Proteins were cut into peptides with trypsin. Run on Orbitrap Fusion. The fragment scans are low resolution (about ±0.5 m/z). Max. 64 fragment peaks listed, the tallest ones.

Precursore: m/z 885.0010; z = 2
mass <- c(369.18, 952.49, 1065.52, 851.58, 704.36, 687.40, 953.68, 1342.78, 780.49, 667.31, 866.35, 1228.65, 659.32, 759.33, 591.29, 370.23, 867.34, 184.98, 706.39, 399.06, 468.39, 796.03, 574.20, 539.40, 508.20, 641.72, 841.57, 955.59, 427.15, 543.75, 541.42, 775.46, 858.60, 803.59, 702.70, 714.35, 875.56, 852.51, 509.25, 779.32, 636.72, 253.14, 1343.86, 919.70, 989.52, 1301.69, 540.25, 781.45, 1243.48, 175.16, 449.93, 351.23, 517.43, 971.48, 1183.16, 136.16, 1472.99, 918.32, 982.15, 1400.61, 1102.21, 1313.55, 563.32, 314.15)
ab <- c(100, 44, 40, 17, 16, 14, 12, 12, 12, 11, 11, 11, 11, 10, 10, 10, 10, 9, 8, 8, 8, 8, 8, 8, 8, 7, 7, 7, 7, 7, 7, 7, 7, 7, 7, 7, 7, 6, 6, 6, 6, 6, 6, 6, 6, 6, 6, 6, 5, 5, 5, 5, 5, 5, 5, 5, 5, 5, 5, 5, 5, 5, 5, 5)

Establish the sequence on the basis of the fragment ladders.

The neutral mass calculated from the precursor m/z 885.0010 and charge 2+ is 1767.987 Da.

y series (read from the C-terminus; start 19.018, water plus a proton):
y1 175.16: +156.14 = R
y3 369.18: +194.02 = a gap that may be G + H, or P + P (this step gives no order)
y4 468.39: +99.21 = V
y5 539.40: +71.01 = A
y6 667.31: +127.91 = K/Q
y7 780.49: +113.18 = L/I
y8 851.58: +71.09 = A
y9 952.49: +100.91 = T
y10 1065.52: +113.03 = L/I
y11 1228.65: +163.13 = Y
y12 1342.78: +114.13 = N
What is left from the last y ion to MH+: 426.21 = a gap that this step does not resolve

Beginning at a proton (1.007), read the b ions from the N-terminus:
b2 184.98: +183.97 = a gap that may be A + L/I, or P + S (this step gives no order)
b4 427.15: +242.17 = a gap that may be E + L/I, or K/Q + N (this step gives no order)
b5 541.42: +114.27 = N
b6 704.36: +162.94 = Y
b8 918.32: +213.96 = a gap that may be D + V, or L/I + T (this step gives no order)
b9 989.52: +71.20 = A
b(n) 1301.69: +312.17 = perhaps R + R
b(n) 1400.61: +98.92 = V
Beyond the last b ion, up to the whole peptide (MH+, less water): 350.37 = a gap that this step does not resolve

So far the sequence reads [183.97 Da][242.17 Da]NYLTAL(K/Q)AV[194.02 Da]R, with masses in place of the unread parts. Any L could be I.

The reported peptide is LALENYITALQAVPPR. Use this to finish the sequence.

LA weighs 184.121, for the gap of 183.97.
LE weighs 242.127, for the gap of 242.17.
PP weighs 194.106, for the gap of 194.02.
Calculated mass 1767.988 Da; observed 1767.987 Da.

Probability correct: 0.99
Fragment matches: 369.18 [y3]; 952.49 [y9]; 1065.52 [y10]; 851.58 [y8]; 704.36 [b6]; 687.40 [b6-NH3]; 953.68 [y9 isotope]; 1342.78 [y12]; 780.49 [y7]; 667.31 [y6]; 1228.65 [y11]; 370.23 [y3 isotope]; 184.98 [b2]; 399.06 [a4]; 468.39 [y4]; 539.40 [y5]; 427.15 [b4]; 541.42 [b5]; 852.51 [y8 isotope]; 1343.86 [y12 isotope]; 989.52 [b9]; 1301.69 [b12]; 781.45 [y7 isotope]; 175.16 [y1]; 351.23 [y3-H2O]; 971.48 [b9-H2O]; 136.16 [imm Y]; 918.32 [b8]; 1400.61 [b13]